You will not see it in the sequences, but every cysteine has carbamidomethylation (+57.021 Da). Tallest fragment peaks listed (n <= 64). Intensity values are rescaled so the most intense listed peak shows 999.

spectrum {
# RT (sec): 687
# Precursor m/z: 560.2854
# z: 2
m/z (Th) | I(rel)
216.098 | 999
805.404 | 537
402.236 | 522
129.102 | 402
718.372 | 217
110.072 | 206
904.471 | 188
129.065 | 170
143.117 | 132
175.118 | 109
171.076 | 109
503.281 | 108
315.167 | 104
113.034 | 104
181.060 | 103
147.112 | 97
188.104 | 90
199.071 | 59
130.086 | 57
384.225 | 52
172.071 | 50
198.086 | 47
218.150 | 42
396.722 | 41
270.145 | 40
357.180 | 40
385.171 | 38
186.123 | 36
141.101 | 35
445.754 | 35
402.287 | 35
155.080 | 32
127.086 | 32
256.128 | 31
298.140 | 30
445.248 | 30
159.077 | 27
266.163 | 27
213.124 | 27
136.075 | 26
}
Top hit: TNVSSQTPSAK
Confidence: confident
Also possible: none
Modified residues: none
Calculated monoisotopic mass: 1118.5568 Da
Precursor mass error: -0.5 ppm
Explained intensity: 72%
Backbone bonds with an ion: 7 of 10
Protein's organism: Homo sapiens
Precursor neutral mass: 1118.556 Da
Stretches of unproven order: T1-N2, S5-Q6, P8-S9
Marked peaks: 147.112 = y1+ +K | 218.150 = y2+ +A | 402.236 = y4+ +PS | 503.281 = y5+ +T | 718.372 = y7+ +SQ | 805.404 = y8+ +S | 904.471 = y9+ +V | 216.098 = b2+ +TN | 315.167 = b3+ +V | 129.102 = y1-H2O+ | 130.086 = y1-NH3+ | 384.225 = y4-H2O+ | 198.086 = b2-H2O+ | 199.071 = b2-NH3+ | 298.140 = b3-NH3+ | 385.171 = b4-NH3+ | 188.104 = a2+ | 159.077 = int(SA) | 256.128 = int(PSA)

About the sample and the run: Organism of origin: Homo sapiens. Sample details: strain: HEK293T; material: cells; genotype: Flag empty vector; treatment: pull-down control (Flag empty vector); extract: anti-Flag immunoprecipitate. The peptides result from digestion with trypsin. Note that the data were acquired on Q Exactive with HCD fragmentation.